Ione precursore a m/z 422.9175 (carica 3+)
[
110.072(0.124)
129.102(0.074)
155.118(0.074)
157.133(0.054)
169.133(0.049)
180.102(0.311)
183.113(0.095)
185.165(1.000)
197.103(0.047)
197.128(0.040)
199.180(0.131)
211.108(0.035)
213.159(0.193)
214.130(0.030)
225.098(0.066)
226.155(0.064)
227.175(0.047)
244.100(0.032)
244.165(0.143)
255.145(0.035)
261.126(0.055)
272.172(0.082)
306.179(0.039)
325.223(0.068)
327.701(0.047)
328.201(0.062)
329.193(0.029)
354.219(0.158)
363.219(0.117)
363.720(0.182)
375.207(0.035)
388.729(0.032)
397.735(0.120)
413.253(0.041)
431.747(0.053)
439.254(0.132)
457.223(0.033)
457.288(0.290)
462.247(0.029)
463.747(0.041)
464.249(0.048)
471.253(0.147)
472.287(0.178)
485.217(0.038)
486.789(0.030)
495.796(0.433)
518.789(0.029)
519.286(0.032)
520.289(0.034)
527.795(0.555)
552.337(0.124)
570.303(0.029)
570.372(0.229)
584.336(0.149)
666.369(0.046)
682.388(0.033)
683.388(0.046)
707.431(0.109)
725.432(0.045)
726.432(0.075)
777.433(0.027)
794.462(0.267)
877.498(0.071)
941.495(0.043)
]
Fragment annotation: 244.165 -> y2, 457.288 -> y4, 570.372 -> y5, 707.431 -> y6, 354.219 -> y6++, 794.462 -> y7, 397.735 -> y7++, 941.495 -> y8, 471.253 -> y8++, 527.795 -> y9++, 584.336 -> y10++, 213.159 -> b2, 129.102 -> y1-H2O, 226.155 -> y2-H2O, 777.433 -> y7-NH3, 388.729 -> y7-H2O++, 877.498 -> y8-CH4SO, 439.254 -> y8-CH4SO++, 462.247 -> y8-H2O++, 495.796 -> y9-CH4SO++, 518.789 -> y9-H2O++, 519.286 -> y9-NH3++, 552.337 -> y10-CH4SO++, 185.165 -> a2, 197.103 -> internal-SH-CO, 199.180 -> internal-IL-CO, 214.130 -> internal-GR, 225.098 -> internal-SH, 227.175 -> internal-IL, 261.126 -> internal-LM(ox), 485.217 -> internal-LM(ox)SH, 110.072 -> Imm-H
Suggested sequence: VILM(ox)SHLGRPK
Assignment confidence: near certain, 99%
Other possibilities: nothing close
Mods: oxidation on M4
Monoisotopic mass: 1265.7278 Da
Intensity explained: 70%
Bonds covered: 8 of 10
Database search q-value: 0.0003
Protein: Phosphoglycerate kinase (pgk, A0A1H3A1R9)
Residues: 56-66
Taxon: Tepidimicrobium xylanilyticum
Neutral mass: 1265.731 Da

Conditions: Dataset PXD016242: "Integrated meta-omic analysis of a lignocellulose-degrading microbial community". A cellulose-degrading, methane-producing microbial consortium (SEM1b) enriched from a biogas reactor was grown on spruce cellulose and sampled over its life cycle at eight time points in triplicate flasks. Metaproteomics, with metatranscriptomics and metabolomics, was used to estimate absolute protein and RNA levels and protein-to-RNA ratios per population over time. Recorded for this sample: organism: SEM1b microbial consortium (Ruminiclostridium thermocellum, Coprothermobacter proteolyticus, Methanothermobacter thermautotrophicus and others); material: cells from culture; medium: spruce cellulose medium; time: 23 h. The digestion used trypsin. The instrument in this experiment was Q Exactive; ions were fragmented by HCD.